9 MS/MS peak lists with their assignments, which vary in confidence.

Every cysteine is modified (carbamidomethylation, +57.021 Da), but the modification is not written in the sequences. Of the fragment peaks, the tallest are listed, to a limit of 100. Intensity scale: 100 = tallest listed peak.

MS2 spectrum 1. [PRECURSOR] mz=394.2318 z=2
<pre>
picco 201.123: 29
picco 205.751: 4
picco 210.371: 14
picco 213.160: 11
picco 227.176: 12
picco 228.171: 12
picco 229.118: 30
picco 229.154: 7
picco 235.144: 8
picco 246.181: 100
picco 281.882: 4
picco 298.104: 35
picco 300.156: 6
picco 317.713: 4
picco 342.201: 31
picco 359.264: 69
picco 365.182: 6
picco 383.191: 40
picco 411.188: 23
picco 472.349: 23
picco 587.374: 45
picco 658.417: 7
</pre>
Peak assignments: y2 +KV (246.181), y3 +L (359.264), y4 +I (472.349), y5 +D (587.374), y6 +A (658.417), y2-H2O (228.171), y2-NH3 (229.154), b3-H2O (298.104), b4-H2O (411.188), int(DI-CO) (201.123), int(IL) (227.176), int(DI) (229.118), int(ADI) (300.156), int(DIL) (342.201)
Peptide matches:
1. EADILKV, probability 95%

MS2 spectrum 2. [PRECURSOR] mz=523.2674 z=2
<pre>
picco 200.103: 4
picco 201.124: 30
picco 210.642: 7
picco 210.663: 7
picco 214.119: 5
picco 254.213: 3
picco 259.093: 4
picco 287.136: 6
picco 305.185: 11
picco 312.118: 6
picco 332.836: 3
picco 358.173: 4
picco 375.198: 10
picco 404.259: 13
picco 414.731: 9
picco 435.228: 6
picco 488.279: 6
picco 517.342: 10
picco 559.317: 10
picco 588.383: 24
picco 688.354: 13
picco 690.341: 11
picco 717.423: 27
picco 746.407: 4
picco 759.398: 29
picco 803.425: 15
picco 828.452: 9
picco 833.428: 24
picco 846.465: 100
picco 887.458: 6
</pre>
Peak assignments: y3 +AER (375.198), y4 +L (488.279), y5 +A (559.317), y6 +E (688.354), y7 +A (759.398), y8 +Q (887.458), b3 +SAQ (287.136), b4 +A (358.173), y8-H2O^2 (435.228)
Peptide matches:
1. SAQAEALAER, probability 98%

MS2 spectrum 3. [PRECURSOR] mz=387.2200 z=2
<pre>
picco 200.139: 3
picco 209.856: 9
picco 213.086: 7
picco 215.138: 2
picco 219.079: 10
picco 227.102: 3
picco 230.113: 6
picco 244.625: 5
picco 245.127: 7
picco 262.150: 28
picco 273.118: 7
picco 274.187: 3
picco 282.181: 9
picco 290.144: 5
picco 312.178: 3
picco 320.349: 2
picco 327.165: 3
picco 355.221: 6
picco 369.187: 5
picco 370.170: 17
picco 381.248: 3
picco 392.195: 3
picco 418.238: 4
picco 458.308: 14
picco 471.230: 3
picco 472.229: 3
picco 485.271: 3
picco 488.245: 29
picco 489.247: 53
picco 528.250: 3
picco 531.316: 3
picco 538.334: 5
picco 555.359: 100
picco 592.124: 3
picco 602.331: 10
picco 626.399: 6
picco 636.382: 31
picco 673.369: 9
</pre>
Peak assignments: y2 +VR (274.187), y4 +AL (458.308), y5 +P (555.359), y6 +A (626.399), b2 +M[Oxidation]A (219.079), y5-NH3 (538.334), precursor-CH4SO^2 (355.221), int(PAL) (282.181), int(PALV) (381.248)
Peptide matches:
1. M[Oxidation]APALVR, probability 65%

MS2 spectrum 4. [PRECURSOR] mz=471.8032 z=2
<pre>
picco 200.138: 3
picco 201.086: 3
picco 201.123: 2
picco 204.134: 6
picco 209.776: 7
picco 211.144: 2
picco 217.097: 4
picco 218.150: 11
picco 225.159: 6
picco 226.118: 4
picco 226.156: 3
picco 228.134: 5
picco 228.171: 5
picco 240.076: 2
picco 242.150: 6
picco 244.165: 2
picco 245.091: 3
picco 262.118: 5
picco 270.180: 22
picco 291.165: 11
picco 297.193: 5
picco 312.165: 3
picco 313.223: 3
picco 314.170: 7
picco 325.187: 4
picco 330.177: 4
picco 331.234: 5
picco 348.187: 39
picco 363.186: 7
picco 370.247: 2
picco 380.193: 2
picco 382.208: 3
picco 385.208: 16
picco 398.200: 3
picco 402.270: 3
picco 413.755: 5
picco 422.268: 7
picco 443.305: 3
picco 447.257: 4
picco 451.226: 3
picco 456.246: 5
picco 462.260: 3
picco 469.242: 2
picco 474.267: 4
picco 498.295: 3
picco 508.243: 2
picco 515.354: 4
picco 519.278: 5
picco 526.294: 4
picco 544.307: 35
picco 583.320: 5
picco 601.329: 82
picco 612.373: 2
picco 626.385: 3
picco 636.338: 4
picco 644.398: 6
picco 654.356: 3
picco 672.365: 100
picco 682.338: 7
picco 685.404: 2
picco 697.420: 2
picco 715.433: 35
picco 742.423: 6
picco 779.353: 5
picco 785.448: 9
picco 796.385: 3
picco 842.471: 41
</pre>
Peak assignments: y2 +AK (218.150), y3 +I (331.234), y4 +A (402.270), y5 +L (515.354), y6 +E (644.398), y7 +A (715.433), y8^2 +K (422.268), b2 +VK (228.171), b6 (612.373), y2-H2O (200.138), y2-NH3 (201.123), y3-H2O (313.223), y6-H2O (626.385), y7-H2O (697.420), y8-NH3^2 (413.755), b2-NH3 (211.144)
Peptide matches:
1. VKAELAIAK, probability 90%

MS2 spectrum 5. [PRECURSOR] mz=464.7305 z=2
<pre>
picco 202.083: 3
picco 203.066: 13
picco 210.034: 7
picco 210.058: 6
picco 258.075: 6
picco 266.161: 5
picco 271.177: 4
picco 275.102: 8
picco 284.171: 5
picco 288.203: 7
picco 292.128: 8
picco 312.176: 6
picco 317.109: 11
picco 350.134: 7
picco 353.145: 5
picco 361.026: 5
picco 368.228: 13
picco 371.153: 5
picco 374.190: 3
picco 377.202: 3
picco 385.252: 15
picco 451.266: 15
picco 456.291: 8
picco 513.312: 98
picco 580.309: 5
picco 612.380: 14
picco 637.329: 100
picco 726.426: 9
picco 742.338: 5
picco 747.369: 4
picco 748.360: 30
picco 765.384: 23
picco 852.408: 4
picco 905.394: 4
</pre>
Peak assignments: y2 +IR (288.203), y3 +Y (451.266), y4 +E (580.309), y5 +G (637.329), y6 +Q (765.384), b2 +YQ (292.128), y2-NH3 (271.177), y6-NH3 (748.360), y6-H2O^2 (374.190), b2-NH3 (275.102), int(GEY) (350.134)
Peptide matches:
1. YQGEYIR, probability 95%

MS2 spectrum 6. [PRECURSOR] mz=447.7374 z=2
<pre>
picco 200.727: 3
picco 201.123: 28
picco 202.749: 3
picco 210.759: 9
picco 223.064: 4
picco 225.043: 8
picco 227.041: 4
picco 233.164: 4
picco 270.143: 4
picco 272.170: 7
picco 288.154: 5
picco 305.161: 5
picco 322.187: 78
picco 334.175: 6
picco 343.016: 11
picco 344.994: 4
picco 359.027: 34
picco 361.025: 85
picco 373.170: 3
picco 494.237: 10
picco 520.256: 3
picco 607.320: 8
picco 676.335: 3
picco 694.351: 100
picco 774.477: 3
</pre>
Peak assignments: -
Peptide matches: unknown

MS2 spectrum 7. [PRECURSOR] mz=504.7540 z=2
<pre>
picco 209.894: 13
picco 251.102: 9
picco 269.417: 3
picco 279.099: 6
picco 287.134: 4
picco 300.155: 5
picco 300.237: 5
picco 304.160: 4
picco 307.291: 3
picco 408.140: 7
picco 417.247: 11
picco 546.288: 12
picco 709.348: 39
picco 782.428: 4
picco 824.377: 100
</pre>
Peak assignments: y2 +ER (304.160), y3 +I (417.247), y4 +E (546.288), y5 +Y (709.348), y6 +D (824.377), b3 +AID (300.155), y2-NH3 (287.134), int(DY-CO) (251.102), int(DY) (279.099), int(DYE) (408.140)
Peptide matches:
1. AIDYEIER, probability 98%

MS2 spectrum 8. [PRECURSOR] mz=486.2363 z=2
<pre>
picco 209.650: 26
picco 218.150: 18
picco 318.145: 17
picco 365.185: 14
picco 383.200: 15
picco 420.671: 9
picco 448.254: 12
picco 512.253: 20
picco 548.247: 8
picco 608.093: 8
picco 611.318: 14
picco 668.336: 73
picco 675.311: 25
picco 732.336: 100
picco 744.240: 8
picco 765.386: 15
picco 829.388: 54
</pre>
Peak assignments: y2 +AK (218.150), y3 +M[Oxidation] (365.185), y4 +F (512.253), y5 +Y (675.311), y6 +G (732.336), y7 +P (829.388), y4-CH4SO (448.254), y5-CH4SO (611.318), y6-CH4SO (668.336), y7-CH4SO (765.386), int(PGY) (318.145)
Peptide matches:
1. AAPGYFM[Oxidation]AK, probability 65%
2. AAPGYYMAK, probability 30%
Different peptides fit this precursor.

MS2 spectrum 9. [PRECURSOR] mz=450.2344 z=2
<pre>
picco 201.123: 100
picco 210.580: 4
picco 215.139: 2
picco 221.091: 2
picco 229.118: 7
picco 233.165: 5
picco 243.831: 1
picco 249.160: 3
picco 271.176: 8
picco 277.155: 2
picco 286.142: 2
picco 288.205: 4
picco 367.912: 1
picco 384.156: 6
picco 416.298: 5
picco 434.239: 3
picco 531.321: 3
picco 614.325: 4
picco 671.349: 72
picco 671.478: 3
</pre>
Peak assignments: y2 +LR (288.205), y4 +YY (614.325), y5 +G (671.349), b2 +DI (229.118), b3 +G (286.142), y2-NH3 (271.176), y3-NH3 (434.239), a2 (201.123), int(GY) (221.091), int(YL-CO) (249.160), int(YL) (277.155), int(GYY) (384.156)
Peptide matches:
1. DIGYYLR, probability 50%

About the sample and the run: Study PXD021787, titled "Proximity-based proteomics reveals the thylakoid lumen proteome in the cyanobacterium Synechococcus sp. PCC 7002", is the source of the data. Organisms in this study: Synechococcus sp. and Picosynechococcus sp. PCC 7002. The proteins had been digested by trypsin. Spectrometer: Q Exactive HF-X. These are deconvoluted peaks, so an ion of higher charge, the precursor included, can appear at its 1+ m/z.